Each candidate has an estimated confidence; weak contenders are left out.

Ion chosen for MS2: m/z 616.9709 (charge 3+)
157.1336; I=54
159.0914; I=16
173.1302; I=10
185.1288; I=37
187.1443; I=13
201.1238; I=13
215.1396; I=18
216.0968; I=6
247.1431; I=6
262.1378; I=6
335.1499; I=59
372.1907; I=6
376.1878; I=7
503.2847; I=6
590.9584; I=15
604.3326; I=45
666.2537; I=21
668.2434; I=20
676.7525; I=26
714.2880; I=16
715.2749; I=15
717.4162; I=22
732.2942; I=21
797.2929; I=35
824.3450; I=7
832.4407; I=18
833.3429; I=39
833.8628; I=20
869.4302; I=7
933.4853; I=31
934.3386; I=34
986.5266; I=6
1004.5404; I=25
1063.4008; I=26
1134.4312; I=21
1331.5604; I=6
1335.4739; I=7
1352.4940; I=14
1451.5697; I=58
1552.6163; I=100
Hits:
  WNTDNTLATDITIQDK (confidence 99%)
PTMs: none; Elemental formula: C79H125N21O30; Explained intensity: 26%; Neutral mass: 1847.891 Da
Peaks accounted for: 159.0914 = immonium W; 262.1378 = y2; 372.1907 = y3-H2O; 503.2847 = y4; 604.3326 = y5; 714.2880 = b6-H2O; 715.2749 = b6-NH3; 717.4162 = y6; 732.2942 = b6; 832.4407 = y7; 933.4853 = y8; 986.5266 = y9-H2O; 1004.5404 = y9

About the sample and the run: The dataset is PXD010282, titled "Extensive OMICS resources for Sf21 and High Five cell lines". Species in the dataset: Spodoptera frugiperda and Trichoplusia ni. Enzyme used for proteolysis: trypsin. Processing: isotope clusters collapsed and converted to charge 1; other peaks left as measured.